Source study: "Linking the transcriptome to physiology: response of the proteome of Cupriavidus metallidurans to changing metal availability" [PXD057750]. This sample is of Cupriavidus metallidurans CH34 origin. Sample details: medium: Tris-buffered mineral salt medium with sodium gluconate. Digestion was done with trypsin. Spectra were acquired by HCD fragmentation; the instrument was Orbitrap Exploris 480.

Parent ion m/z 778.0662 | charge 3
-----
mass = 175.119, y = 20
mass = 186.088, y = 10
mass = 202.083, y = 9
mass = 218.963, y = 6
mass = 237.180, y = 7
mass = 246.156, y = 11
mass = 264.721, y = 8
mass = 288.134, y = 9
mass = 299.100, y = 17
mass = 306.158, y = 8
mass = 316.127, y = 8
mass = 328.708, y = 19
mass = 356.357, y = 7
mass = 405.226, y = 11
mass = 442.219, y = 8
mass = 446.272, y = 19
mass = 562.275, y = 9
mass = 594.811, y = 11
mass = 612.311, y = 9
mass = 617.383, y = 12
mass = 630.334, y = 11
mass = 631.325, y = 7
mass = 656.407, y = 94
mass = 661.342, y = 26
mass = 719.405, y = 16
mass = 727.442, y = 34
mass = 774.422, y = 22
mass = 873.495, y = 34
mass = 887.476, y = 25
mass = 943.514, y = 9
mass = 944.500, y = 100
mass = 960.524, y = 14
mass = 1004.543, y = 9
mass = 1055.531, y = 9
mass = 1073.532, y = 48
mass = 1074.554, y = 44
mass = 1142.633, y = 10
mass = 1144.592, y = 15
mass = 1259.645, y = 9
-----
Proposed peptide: AGQPAHVIVSNNAEGC(cam)APLSIAR
Certainty: 0.99
Elemental formula: C98H162N32O32S; Precursor error: +0.6 ppm; Intensity explained: 83%; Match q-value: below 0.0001; Protein match: DUF72 domain-containing protein (Rmet_2644, Q1LK05); Taxon: Cupriavidus metallidurans; Neutral mass: 2331.177 Da
Fragment assignments: y1+ (175.119); int GQ (186.088); int SN (202.083); y2+ (246.156); int PAH (306.158); int SNN (316.127); y6++ (328.708); int PAHV (405.226); y4+ (446.272); b6+ (562.275); b12++ (594.811); b13++ (630.334); y6+ (656.407); b7+ (661.342); y7+ (727.442); b8+ (774.422); b9+ (873.495); y8+ (887.476); b10-NH3+ (943.514); y9+ (944.500); b10+ (960.524); y10-H2O+ (1055.531); y10+ (1073.532); b11+ (1074.554); y11+ (1144.592); b13+ (1259.645)